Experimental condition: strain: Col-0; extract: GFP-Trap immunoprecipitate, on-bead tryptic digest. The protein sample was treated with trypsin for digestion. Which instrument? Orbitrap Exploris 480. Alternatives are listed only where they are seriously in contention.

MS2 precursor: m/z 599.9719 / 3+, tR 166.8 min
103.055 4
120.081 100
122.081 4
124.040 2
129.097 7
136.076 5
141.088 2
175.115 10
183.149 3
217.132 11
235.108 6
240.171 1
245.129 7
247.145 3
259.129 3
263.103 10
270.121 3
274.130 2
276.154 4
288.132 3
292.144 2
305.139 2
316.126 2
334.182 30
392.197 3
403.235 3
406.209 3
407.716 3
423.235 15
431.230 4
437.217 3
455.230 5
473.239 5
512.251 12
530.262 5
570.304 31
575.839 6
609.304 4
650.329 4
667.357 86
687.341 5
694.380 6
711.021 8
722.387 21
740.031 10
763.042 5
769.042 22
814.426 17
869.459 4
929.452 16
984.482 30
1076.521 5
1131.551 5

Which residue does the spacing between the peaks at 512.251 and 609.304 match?
The distance between the peaks is 97.053, which fits the residue mass of proline (P), 97.053.

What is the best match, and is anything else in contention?
  KYYGPLFDFPFFTR (near certain, 99%)

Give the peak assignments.
120.081 -> imm(F); 136.076 -> imm(Y); 217.132 -> internal-FP-CO; 235.108 -> internal-FD-CO; 245.129 -> internal-FP; 263.103 -> internal-FD; 334.182 -> y5++; 392.197 -> internal-FPF; 406.209 -> y3-NH3; 407.716 -> y6++; 423.235 -> y3; 431.230 -> internal-YGPL; 437.217 -> b3-H2O; 455.230 -> b3; 473.239 -> internal-PLFD; 512.251 -> b4; 570.304 -> y4; 609.304 -> b5; 650.329 -> y5-NH3; 667.357 -> y5; 722.387 -> b6; 814.426 -> y6; 869.459 -> b7; 929.452 -> y7; 984.482 -> b8; 1076.521 -> y8; 1131.551 -> b9

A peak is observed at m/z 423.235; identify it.
You are looking at y3 at m/z 423.235, which corresponds to the last 3 residues (FTR), charge 1+.

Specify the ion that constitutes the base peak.
m/z 120.081 is imm(F): the immonium ion of phenylalanine.